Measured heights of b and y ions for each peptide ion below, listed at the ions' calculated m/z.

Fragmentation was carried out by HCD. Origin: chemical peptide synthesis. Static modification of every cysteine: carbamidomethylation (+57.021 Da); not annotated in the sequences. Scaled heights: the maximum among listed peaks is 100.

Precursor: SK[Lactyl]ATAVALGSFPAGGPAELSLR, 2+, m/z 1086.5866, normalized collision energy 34
175.119|59% = y1
288.155|37% = b2
359.193|46% = b3
375.235|35% = y3
488.319|14% = y4
785.452|16% = y7
1067.584|100% = y11
1301.685|24% = y13
1358.706|59% = y14
1471.790|25% = y15
1542.828|33% = y16
1813.981|24% = y19

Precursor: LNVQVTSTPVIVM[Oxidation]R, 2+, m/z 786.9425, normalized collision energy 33
175.119|17% = y1
228.134|100% = b2
322.154|4% = y2
327.203|33% = b3
421.223|7% = y3
455.261|16% = b4
534.307|3% = y4
554.330|5% = b5
730.428|29% = y6
831.476|11% = y7
918.508|22% = y8
1019.555|66% = y9
1118.624|33% = y10
1246.682|15% = y11
1345.751|3% = y12

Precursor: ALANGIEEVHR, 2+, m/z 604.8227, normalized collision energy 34
175.119|39% = y1
185.128|27% = b2
256.166|79% = b3
370.208|4% = b4
427.230|67% = b5
540.314|8% = b6
569.304|6% = y10^2
669.331|48% = y5
782.416|100% = y6

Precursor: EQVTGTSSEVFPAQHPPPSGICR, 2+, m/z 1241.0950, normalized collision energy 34
175.119|6% = y1
258.108|10% = b2
357.177|3% = b3
658.830|3% = y12^2
689.340|10% = y6
786.393|17% = y7
883.445|100% = y8
919.400|3% = b9
1018.469|3% = b10
1020.504|12% = y9
1316.653|27% = y12
1463.721|12% = y13
1562.790|5% = y14

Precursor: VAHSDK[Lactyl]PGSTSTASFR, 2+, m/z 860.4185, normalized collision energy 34
171.113|1% = b2
175.119|6% = y1
308.172|30% = b3
322.187|2% = y2
395.204|7% = b4
409.219|3% = y3
480.257|2% = y4
510.231|15% = b5
581.304|2% = y5
605.807|1% = y11^2
668.336|3% = y6
710.347|20% = b6
769.384|5% = y7
775.366|22% = y14^2
810.884|4% = y15^2
856.416|2% = y8
864.421|1% = b8
913.437|8% = y9
951.453|1% = b9
1010.490|100% = y10
1210.606|27% = y11
1325.633|18% = y12
1412.665|36% = y13
1549.724|2% = y14

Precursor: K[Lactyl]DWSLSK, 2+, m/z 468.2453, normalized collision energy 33
147.113|58% = y1
234.145|94% = y2
316.150|5% = b2
347.229|51% = y3
434.261|100% = y4

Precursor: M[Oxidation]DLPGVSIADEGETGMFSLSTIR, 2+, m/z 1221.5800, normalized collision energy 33
175.119|37% = y1
263.070|88% = b2
288.203|9% = y2
376.154|100% = b3
389.251|10% = y3
476.283|19% = y4
589.367|8% = y5
629.296|8% = b6
676.399|26% = y6
716.328|5% = b7
823.467|17% = y7
954.508|8% = y8
1011.529|31% = y9
1034.007|11% = y20^2
1112.577|37% = y10
1241.620|15% = y11
1298.641|61% = y12
1427.683|50% = y13
1542.710|42% = y14
1613.748|70% = y15
1726.832|21% = y16
1813.864|53% = y17
1912.932|4% = y18

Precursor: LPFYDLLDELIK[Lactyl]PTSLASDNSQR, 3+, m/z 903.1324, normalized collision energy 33
175.119|97% = y1
211.144|42% = b2
310.143|8% = y5^2
358.213|23% = b3
504.252|21% = y4
636.303|10% = b5
706.311|20% = y6
749.387|19% = b6
777.349|22% = y7
862.471|15% = b7
890.433|12% = y8
977.465|11% = y9
1036.547|13% = y18^2
1078.512|16% = y10
1106.540|34% = b9
1175.565|100% = y11
1219.625|16% = b10
1332.709|16% = b11
1375.681|14% = y12